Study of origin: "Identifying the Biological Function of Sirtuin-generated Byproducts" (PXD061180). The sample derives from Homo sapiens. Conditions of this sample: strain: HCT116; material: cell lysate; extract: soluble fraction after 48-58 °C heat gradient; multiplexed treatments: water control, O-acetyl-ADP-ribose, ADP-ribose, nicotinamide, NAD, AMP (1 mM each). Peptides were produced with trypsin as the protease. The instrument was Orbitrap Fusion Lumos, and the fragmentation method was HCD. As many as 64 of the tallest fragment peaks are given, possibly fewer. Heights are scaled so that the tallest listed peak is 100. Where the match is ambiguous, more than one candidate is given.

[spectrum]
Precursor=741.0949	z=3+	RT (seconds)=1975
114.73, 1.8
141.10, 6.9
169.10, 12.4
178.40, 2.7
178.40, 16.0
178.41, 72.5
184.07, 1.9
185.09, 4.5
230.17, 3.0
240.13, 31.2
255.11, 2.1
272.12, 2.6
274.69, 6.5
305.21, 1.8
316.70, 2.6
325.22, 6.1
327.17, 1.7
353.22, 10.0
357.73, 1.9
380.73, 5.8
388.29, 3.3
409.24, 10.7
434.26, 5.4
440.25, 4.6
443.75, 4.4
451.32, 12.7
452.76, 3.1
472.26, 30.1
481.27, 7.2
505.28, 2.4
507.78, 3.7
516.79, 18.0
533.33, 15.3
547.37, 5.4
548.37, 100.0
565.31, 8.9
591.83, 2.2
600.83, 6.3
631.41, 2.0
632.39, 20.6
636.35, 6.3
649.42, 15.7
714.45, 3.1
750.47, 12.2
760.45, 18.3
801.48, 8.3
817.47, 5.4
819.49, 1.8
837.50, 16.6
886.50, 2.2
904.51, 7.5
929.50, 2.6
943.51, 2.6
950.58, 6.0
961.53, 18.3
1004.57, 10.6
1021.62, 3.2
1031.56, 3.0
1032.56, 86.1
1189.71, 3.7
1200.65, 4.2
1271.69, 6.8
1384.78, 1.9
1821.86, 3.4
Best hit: [TMTpro]-EVVQGSGAPAALSTTPK[TMTpro]
Est. probability: 0.99
Modifications: a TMTpro tag on the N-terminus and a TMTpro tag on K17 | Formula: C85[13C]14H167N21[15N]4O31 | Calculated monoisotopic mass: 2220.2611 Da | Precursor error: +0.8 ppm | Bond coverage: 15 of 16 | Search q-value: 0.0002 | Protein: Beta/gamma crystallin domain-containing protein 2 (CRYBG2, Q8N1P7) | Species: Homo sapiens | Measured neutral mass: 2220.263 Da
Matched peaks: 451.32 [y1 +K[TMTpro]], 548.37 [y2 +P], 274.69 [y2^2+], 649.42 [y3 +T], 750.47 [y4 +T], 837.50 [y5 +S], 950.58 [y6 +L], 1021.62 [y7 +A], 1189.71 [y9 +PA], 434.26 [b1 +[TMTpro]-E], 533.33 [b2 +V], 632.39 [b3 +V], 760.45 [b4 +Q], 817.47 [b5 +G], 904.51 [b6 +S], 961.53 [b7 +G], 1032.56 [b8 +A], 1200.65 [b10 +PA], 1271.69 [b11 +A], 1384.78 [b12 +L], 631.41 [y3-H2O], 316.70 [y3-NH3^2+], 819.49 [y5-H2O], 886.50 [b6-H2O], 943.51 [b7-H2O], 1004.57 [a8], 141.10 [int. AP-CO], 169.10 [int. AP], 240.13 [int. APA], 353.22 [int. PAAL], 440.25 [int. PAALS], 305.21 [tag ion]